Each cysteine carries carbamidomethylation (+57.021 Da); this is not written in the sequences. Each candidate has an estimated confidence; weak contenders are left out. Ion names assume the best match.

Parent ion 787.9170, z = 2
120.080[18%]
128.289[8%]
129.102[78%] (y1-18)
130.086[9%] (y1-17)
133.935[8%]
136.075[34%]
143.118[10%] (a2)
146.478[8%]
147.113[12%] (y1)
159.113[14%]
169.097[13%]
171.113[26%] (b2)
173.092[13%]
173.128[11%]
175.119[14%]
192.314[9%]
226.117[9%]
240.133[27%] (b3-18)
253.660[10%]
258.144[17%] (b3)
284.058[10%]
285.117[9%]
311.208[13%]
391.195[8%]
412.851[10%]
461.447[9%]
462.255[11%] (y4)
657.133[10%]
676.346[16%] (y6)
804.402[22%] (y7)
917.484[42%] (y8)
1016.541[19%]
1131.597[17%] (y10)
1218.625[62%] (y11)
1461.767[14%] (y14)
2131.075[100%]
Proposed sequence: IGSVSDVLQVDESVK (confident, 99%)
Modified residues: none
Molecular formula: C67H115N17O26
Calculated mass: 1573.8199 Da
Matched intensity: 50%
Backbone bonds with an ion: 10 of 14
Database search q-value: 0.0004
Measured neutral mass: 1573.819 Da

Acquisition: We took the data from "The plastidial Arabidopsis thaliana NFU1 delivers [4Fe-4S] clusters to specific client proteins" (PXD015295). The analysed material came from Arabidopsis thaliana. Sample details: material: seedlings; time: 14 days; extract: anti-GFP co-immunoprecipitate. The protein sample was treated with trypsin for digestion. Measured on Q Exactive. These are deconvoluted peaks, so an ion of higher charge, the precursor included, can appear at its 1+ m/z.